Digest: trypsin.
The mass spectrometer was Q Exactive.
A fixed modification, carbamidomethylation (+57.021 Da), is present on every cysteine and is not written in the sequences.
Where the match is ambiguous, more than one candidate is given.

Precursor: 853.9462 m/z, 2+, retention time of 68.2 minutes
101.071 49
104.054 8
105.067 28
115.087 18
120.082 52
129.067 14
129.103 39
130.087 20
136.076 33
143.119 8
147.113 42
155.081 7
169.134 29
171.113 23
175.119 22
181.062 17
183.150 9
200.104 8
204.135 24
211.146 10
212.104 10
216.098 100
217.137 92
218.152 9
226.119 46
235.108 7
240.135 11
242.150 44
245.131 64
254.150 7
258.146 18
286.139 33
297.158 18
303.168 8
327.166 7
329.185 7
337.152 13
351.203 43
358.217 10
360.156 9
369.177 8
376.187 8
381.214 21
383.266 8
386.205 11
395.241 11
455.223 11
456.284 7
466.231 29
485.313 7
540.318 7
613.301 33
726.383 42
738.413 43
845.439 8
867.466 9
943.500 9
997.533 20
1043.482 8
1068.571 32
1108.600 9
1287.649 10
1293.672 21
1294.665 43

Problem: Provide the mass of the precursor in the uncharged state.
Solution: Subtract 1.00728 from the m/z and multiply the result by 2: 1705.878 Da.

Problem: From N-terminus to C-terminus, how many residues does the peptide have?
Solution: The peptide is 16 residues long.

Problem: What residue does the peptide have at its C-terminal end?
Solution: Lysine [K].

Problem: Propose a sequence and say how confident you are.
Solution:
1. GDIQPQAGTLLFDFGK, firm

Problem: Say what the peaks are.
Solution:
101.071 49 imm Q
104.054 8 none
105.067 28 none
115.087 18 none
120.082 52 imm F
129.067 14 none
129.103 39 y1-H2O
130.087 20 y1-NH3
136.076 33 none
143.119 8 none
147.113 42 y1
155.081 7 none
169.134 29 none
171.113 23 none
175.119 22 none
181.062 17 none
183.150 9 none
200.104 8 none
204.135 24 y2
211.146 10 none
212.104 10 none
216.098 100 none
217.137 92 none
218.152 9 none
226.119 46 none
235.108 7 none
240.135 11 none
242.150 44 none
245.131 64 none
254.150 7 none
258.146 18 a3
286.139 33 b3
297.158 18 internal-PQA
303.168 8 none
327.166 7 none
329.185 7 none
337.152 13 none
351.203 43 y3
358.217 10 none
360.156 9 none
369.177 8 none
376.187 8 internal-LFD
381.214 21 none
383.266 8 none
386.205 11 none
395.241 11 none
455.223 11 internal-PQAGT
456.284 7 none
466.231 29 y4
485.313 7 none
540.318 7 none
613.301 33 y5
726.383 42 y6
738.413 43 none
845.439 8 parent-NH3++
867.466 9 none
943.500 9 none
997.533 20 y9
1043.482 8 none
1068.571 32 y10
1108.600 9 none
1287.649 10 none
1293.672 21 y12
1294.665 43 none

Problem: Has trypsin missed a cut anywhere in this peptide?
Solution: Missed sites: 0.